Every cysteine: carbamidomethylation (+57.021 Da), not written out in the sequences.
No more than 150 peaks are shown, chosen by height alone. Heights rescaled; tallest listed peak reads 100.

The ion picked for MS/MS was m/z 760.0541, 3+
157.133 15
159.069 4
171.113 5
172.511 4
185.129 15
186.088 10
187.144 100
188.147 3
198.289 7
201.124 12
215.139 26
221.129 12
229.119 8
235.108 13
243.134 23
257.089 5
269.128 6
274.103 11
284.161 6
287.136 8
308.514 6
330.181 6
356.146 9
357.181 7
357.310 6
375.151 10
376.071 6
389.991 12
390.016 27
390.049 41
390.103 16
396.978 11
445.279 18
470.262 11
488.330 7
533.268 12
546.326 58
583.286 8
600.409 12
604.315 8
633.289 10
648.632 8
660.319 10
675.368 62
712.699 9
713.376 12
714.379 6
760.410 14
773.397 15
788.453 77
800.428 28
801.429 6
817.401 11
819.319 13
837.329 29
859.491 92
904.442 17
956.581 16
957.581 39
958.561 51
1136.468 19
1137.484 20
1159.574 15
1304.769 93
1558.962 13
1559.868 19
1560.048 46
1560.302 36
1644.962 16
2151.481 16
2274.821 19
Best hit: SGETEDAFIADLAVALETGQIK
Est. probability: 0.90
Other candidates: -
PTMs: none
Elemental formula: C99H160N24O37
Error: +1.2 ppm
Explained intensity: 32%
Backbone bonds with an ion: 10 of 21
Residues whose order the peaks leave open: S1-E3, E5-F8, I9-D11, L12-A13, G19-K22
Peak labels:
  445.28 y4+
  546.33 y5+
  675.37 y6+
  788.45 y7+
  859.49 y8+
  958.56 y9+
  274.10 b3+
  375.15 b4+
  837.33 b8+
  1136.47 b11+
  819.32 b8-H2O+
  287.14 internal-TGQ

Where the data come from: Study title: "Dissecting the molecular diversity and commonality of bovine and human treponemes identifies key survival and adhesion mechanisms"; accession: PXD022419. For digestion, trypsin was used. MS instrument: Q Exactive.